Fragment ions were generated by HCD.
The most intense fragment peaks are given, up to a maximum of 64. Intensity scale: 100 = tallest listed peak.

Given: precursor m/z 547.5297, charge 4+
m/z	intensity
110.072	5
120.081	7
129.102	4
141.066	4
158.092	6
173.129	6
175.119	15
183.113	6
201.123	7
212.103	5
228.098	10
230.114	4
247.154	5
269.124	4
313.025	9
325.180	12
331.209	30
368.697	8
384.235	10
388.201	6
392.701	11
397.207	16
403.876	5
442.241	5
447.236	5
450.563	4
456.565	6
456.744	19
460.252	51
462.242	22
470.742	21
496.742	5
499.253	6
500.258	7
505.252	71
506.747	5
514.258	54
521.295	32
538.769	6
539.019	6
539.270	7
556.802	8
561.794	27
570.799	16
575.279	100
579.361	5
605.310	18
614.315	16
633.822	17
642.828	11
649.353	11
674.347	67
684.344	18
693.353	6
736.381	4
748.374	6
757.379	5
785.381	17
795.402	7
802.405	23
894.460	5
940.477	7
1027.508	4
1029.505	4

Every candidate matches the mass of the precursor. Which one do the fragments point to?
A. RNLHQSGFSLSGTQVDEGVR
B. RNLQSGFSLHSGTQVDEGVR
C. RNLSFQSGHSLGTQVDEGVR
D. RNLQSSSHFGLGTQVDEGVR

A. Matched b and y ions stand at 23 for A, 13 for B, 15 for C and 12 for D.

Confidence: confident
What each peak is:
H immonium	110.072
F immonium	120.081
y1-NH3	158.092
int SL-CO	173.129
y1	175.119
int SL-H2O	183.113
int SL	201.123
int TQ-H2O	212.103
int TQ	230.114
b5^2	325.180
y3	331.209
b6^2	368.697
b3	384.235
b7-H2O^2	388.201
y7-H2O^2	392.701
b7^2	397.207
y4-H2O	442.241
y4	460.252
b8^2	470.742
b14^3	505.252
b9^2	514.258
b4	521.295
b10-H2O^2	561.794
b10^2	570.799
y5	575.279
b11-H2O^2	605.310
b11^2	614.315
b12-H2O^2	633.822
b12^2	642.828
b5	649.353
y6	674.347
b13-H2O^2	684.344
b13^2	693.353
b6	736.381
b14-H2O^2	748.374
b14^2	757.379
y7-NH3	785.381
y7	802.405
b8	940.477
b9	1027.508
y10-H2O	1029.505